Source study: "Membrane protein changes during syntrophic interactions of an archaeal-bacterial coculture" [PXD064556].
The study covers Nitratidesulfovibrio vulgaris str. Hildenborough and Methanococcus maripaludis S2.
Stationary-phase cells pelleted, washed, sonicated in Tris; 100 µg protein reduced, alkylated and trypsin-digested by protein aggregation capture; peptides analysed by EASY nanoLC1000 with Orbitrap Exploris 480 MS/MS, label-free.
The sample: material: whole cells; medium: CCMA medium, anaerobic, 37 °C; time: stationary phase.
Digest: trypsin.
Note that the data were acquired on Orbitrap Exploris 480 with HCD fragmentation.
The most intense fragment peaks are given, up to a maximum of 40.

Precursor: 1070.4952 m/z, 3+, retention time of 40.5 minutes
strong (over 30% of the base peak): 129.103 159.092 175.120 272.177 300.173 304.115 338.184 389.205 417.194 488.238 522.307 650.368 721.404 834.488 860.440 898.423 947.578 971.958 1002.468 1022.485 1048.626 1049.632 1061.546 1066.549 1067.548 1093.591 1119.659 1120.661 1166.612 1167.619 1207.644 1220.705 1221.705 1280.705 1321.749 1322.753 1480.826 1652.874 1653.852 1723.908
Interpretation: WLWTDTYEATFPDDM[+15.9949]NPHLSQEVLER
Est. probability: 0.90
Lower-ranked matches: -
Modified residues: oxidation on M15
Elemental formula: C144H205N35O47S
Precursor mass error: +5.9 ppm
Bonds covered: 7 of 25
Source protein: Reductase, iron-sulfur binding subunit, putative (DVU_1287, Q72CJ6)
Protein's organism: Nitratidesulfovibrio vulgaris
Fragment assignments: 175.12 = y1, 860.44 = y7, 1207.64 = y10, 898.42 = y15++, 971.96 = y16++, 1022.49 = y17++, 300.17 = b2, 272.18 = a2, 159.09 = immonium W
Likely also present: TSDIAGDGTTTATILAQAIYR (2+, m/z 1070.06): 304.12 = b3, 338.18 = y2, 488.24 = b5, 522.31 = y4, 650.37 = y5, 721.40 = y6, 834.49 = y7, 947.58 = y8, 1048.63 = y9, 1119.66 = y10, 1220.71 = y11, 1321.75 = y12